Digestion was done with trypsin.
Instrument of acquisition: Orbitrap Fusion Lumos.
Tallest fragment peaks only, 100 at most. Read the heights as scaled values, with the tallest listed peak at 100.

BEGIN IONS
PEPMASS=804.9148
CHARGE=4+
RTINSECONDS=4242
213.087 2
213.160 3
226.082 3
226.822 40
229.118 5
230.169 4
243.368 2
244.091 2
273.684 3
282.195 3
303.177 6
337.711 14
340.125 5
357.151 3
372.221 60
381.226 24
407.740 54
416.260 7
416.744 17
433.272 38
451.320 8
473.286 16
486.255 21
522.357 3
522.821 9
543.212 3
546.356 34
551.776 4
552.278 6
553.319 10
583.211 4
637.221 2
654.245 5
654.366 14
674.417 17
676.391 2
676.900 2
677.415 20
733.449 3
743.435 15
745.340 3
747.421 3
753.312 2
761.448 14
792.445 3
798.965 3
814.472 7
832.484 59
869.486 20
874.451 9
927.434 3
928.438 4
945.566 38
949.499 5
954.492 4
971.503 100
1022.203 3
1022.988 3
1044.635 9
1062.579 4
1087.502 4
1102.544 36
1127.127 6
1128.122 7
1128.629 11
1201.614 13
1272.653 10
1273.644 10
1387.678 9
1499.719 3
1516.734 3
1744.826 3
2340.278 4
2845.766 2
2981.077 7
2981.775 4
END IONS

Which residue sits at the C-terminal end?
Residue: arginine (R).

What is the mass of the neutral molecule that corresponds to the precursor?
3215.630 Da, from (m/z − 1.00728) × 4.

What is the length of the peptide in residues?
It has 26 residues.

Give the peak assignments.
971.50 [y_8]; 832.48 [b_5]; 945.57 [b_6]; 433.27 [b_1]; 1102.54 [y_9]; 546.36 [b_2]; 486.26 [y_8++]; 674.42 [b_3]; 743.44 [b_4-H2O]; 761.45 [b_4]; 654.37 [y_5]; 1201.61 [y_10]; 553.32 [y_4]; 1272.65 [y_11]; 1044.64 [b_7]; 874.45 [y_7]; 1387.68 [y_12]; 416.26 [y_3]; 814.47 [b_5-H2O]; 303.18 [y_2]; 229.12 [internal-VE]; 551.78 [y_9++]; 213.16 [internal-LV]; 357.15 [internal-QNN]; 733.45 [a_4]; 927.43 [y_16-H2O++]; 244.09 [internal-QD]

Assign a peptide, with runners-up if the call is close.
(tmtpro)-QLQSALVETAQNNQDAVMPGYTHLQR, 99%

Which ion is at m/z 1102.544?
m/z: 1102.544 | Ion: y_9 | Description: the last 9 residues (MPGYTHLQR), charge 1+

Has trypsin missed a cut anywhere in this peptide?
Missed cleavages: none.

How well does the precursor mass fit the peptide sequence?
Theory gives m/z 804.9152; the error is then -0.5 ppm.

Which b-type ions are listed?
b1, b2, b3, b4, b5, b6 and b7.